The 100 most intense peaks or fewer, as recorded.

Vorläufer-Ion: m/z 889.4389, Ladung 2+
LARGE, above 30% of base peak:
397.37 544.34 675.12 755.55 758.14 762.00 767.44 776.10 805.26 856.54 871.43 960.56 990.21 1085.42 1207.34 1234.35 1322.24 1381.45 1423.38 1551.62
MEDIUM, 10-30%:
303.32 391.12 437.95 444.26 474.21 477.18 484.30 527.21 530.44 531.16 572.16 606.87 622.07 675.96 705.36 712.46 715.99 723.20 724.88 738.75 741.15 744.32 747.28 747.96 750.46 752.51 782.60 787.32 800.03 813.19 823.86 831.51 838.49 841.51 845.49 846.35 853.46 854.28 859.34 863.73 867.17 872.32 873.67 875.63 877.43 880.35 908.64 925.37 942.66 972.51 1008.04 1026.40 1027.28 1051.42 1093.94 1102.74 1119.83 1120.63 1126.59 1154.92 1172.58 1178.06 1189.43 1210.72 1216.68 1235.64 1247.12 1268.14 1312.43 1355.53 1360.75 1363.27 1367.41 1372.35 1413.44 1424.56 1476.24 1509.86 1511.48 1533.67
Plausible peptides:
1) IIGATDSC(+57.02)GDLMFLMK(+6.02) [99%]
Mods: carbamidomethylation on C8 and a heavy SILAC label on K16
Monoisotopic mass: 1776.8556 Da
Mass error: +4.3 ppm
Backbone bonds with an ion: 9 of 15
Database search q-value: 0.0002
Protein match: Chromobox protein homolog 5 (Cbx5, Q61686)
Position in protein: 126-141
Organism: Mus musculus
Measured neutral mass: 1776.863 Da
Residues whose order the peaks leave open: G3-A4, S7-C8, G9-D10, L14-K16
Peak annotations:
y3 +LMK(+6.02) 397.37
y4 +F 544.34
y5 +M 675.12
y8 +GDL 960.56
y10 +SC(+57.02) 1207.34
y11 +D 1322.24
y12 +T 1423.38
y14 +GA 1551.62
y14++ 776.10
b10 990.21
b12 +LM 1234.35
b13 +F 1381.45
b5-H2O 437.95
prec-H2O++ 880.35
y5 isotope 675.96
y12 isotope 1424.56

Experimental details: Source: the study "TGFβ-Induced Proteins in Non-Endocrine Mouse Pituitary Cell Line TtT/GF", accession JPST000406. The sample was sourced from Mus musculus. Sample conditions: strain: TtT/GF; material: cultured cells; silac mix: vehicle (light) and SB431542 TGFβ receptor I inhibitor (heavy); fraction: fraction 2. Proteolysis: trypsin. Instrument = LTQ Orbitrap. Fragment m/z values are accurate only to about 0.5.